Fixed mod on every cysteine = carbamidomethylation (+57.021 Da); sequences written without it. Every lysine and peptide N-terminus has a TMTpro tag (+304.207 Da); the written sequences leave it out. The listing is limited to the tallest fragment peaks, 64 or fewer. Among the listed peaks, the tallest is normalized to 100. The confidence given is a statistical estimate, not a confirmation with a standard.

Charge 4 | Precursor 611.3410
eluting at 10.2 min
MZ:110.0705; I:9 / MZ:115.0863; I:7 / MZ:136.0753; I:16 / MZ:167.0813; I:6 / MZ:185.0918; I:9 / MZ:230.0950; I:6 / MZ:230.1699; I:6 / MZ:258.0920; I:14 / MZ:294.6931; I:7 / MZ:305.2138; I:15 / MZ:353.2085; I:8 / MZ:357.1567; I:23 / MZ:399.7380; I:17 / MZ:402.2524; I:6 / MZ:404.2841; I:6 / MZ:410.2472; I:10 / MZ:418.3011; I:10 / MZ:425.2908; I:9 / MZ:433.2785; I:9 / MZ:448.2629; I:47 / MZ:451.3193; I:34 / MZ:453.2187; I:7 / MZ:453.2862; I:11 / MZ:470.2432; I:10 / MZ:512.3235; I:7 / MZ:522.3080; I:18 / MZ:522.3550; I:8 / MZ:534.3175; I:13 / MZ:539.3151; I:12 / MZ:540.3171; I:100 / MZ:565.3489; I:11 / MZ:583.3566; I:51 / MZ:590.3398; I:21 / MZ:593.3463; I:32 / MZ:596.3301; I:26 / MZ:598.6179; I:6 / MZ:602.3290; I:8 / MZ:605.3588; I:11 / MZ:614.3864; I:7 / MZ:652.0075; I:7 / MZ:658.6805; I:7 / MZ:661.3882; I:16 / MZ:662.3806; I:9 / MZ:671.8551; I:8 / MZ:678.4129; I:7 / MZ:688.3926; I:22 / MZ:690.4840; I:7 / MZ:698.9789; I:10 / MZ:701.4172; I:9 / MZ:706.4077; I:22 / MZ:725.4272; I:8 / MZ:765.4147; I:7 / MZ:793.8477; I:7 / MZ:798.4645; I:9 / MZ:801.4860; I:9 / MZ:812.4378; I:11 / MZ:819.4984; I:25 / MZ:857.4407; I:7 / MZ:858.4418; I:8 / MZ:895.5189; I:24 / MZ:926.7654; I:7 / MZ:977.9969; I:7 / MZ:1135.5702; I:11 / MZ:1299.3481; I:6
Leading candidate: GATATLPCVLGTTPPSYK (confidence 99%)
Mods: only the fixed ones | Chemical formula: C97[13C]14H182N22[15N]4O32S | Calculated mass: 2441.3485 Da | Precursor error: -5.6 ppm | Protein: Hyaluronan and proteoglycan link protein 2 (HAPLN2, Q9GZV7)
Peaks accounted for:
MZ:110.0705; I:9; ion:? / MZ:115.0863; I:7; ion:? / MZ:136.0753; I:16; ion:imm(Y) / MZ:167.0813; I:6; ion:int(PS-H2O) / MZ:185.0918; I:9; ion:int(PS) / MZ:230.0950; I:6; ion:int(PC-CO) / MZ:230.1699; I:6; ion:? / MZ:258.0920; I:14; ion:int(PC) / MZ:294.6931; I:7; ion:? / MZ:305.2138; I:15; ion:tag ion / MZ:353.2085; I:8; ion:? / MZ:357.1567; I:23; ion:int(PCV) / MZ:399.7380; I:17; ion:y4++ / MZ:402.2524; I:6; ion:? / MZ:404.2841; I:6; ion:? / MZ:410.2472; I:10; ion:? / MZ:418.3011; I:10; ion:? / MZ:425.2908; I:9; ion:? / MZ:433.2785; I:9; ion:b2 / MZ:448.2629; I:47; ion:y5++ / MZ:451.3193; I:34; ion:y1 / MZ:453.2187; I:7; ion:? / MZ:453.2862; I:11; ion:? / MZ:470.2432; I:10; ion:int(LPCV) / MZ:512.3235; I:7; ion:? / MZ:522.3080; I:18; ion:? / MZ:522.3550; I:8; ion:? / MZ:534.3175; I:13; ion:b3 / MZ:539.3151; I:12; ion:? / MZ:540.3171; I:100; ion:y7-H2O++ / MZ:565.3489; I:11; ion:? / MZ:583.3566; I:51; ion:? / MZ:590.3398; I:21; ion:? / MZ:593.3463; I:32; ion:? / MZ:596.3301; I:26; ion:? / MZ:598.6179; I:6; ion:? / MZ:602.3290; I:8; ion:? / MZ:605.3588; I:11; ion:b4 / MZ:614.3864; I:7; ion:y2 / MZ:652.0075; I:7; ion:? / MZ:658.6805; I:7; ion:? / MZ:661.3882; I:16; ion:? / MZ:662.3806; I:9; ion:? / MZ:671.8551; I:8; ion:? / MZ:678.4129; I:7; ion:a5 / MZ:688.3926; I:22; ion:b5-H2O / MZ:690.4840; I:7; ion:? / MZ:698.9789; I:10; ion:? / MZ:701.4172; I:9; ion:y3 / MZ:706.4077; I:22; ion:b5 / MZ:725.4272; I:8; ion:? / MZ:765.4147; I:7; ion:? / MZ:793.8477; I:7; ion:? / MZ:798.4645; I:9; ion:y4 / MZ:801.4860; I:9; ion:b6-H2O / MZ:812.4378; I:11; ion:y12++ / MZ:819.4984; I:25; ion:b6 / MZ:857.4407; I:7; ion:? / MZ:858.4418; I:8; ion:? / MZ:895.5189; I:24; ion:y5 / MZ:926.7654; I:7; ion:? / MZ:977.9969; I:7; ion:? / MZ:1135.5702; I:11; ion:? / MZ:1299.3481; I:6; ion:?

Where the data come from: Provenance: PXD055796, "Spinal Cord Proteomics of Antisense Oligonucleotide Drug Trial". Sampled organism(s): Homo sapiens. Sample details: run type: fraction series; material: spinal cord tissue; extract: high-pH reversed-phase peptide fraction; fraction: 25. Digestion enzyme: trypsin. MS2 spectra: HCD, acquired on Orbitrap Astral.